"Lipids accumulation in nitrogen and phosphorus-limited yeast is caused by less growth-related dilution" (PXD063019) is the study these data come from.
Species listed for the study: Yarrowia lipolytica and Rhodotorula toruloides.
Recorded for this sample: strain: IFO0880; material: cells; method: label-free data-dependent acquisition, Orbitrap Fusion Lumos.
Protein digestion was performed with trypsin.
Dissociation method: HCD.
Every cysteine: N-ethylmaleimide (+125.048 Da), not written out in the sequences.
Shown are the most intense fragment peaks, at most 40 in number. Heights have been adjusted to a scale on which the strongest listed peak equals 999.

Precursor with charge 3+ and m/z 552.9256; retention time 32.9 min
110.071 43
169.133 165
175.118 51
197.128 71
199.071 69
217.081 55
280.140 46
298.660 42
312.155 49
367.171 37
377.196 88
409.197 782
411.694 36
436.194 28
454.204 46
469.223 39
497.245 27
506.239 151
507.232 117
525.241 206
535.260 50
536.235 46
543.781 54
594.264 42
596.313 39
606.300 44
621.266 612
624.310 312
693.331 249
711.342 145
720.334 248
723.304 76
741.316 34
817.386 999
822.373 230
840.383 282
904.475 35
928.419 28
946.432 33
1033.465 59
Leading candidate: AAHSSAVSEPVDEAMR [0.99]
Modified residues: none
Error: -1.4 ppm
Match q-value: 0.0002
Taxon: Rhodotorula toruloides
Order not shown by the fragments: A1-H3, A14-M15
What each peak is:
175.118 → y1
377.196 → y3
506.239 → y4
621.266 → y5
720.334 → y6
817.386 → y7
409.197 → y7++
946.432 → y8
1033.465 → y9
280.140 → b3
367.171 → b4
454.204 → b5
525.241 → b6
624.310 → b7
711.342 → b8
840.383 → b9
469.223 → b10++
928.419 → y8-H2O
436.194 → b5-H2O
507.232 → b6-H2O
606.300 → b7-H2O
693.331 → b8-H2O
822.373 → b9-H2O
411.694 → b9-H2O++
497.245 → a6
596.313 → a7
169.133 → int(PV-CO)
197.128 → int(PV)
199.071 → int(SE-H2O)
217.081 → int(SE)
312.155 → int(PVD)
110.071 → Imm-H